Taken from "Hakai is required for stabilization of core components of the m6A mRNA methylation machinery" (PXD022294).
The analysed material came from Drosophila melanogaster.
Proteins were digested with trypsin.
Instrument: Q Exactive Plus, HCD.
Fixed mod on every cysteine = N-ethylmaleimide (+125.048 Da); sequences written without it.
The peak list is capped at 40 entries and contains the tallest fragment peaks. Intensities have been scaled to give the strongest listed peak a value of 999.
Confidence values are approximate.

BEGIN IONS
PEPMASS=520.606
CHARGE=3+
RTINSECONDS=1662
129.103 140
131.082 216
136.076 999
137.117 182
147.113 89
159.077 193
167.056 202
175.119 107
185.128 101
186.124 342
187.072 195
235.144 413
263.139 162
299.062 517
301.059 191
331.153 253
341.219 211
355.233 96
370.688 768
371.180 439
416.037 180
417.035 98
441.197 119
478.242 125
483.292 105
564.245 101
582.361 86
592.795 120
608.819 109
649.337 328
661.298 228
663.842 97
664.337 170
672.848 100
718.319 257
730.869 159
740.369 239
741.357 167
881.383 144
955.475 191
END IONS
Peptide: VYLTQPEHNHPPK (99%)
Share of listed intensity explained: 33%
What each peak is: {"y1-H2O": 129.103, "imm(Y)": 136.076, "y1": 147.113, "a2": 235.144, "b2": 263.139, "y3": 341.219, "y8++": 478.242, "y10++": 592.795, "y11++": 649.337, "y12++": 730.869, "y8": 955.475}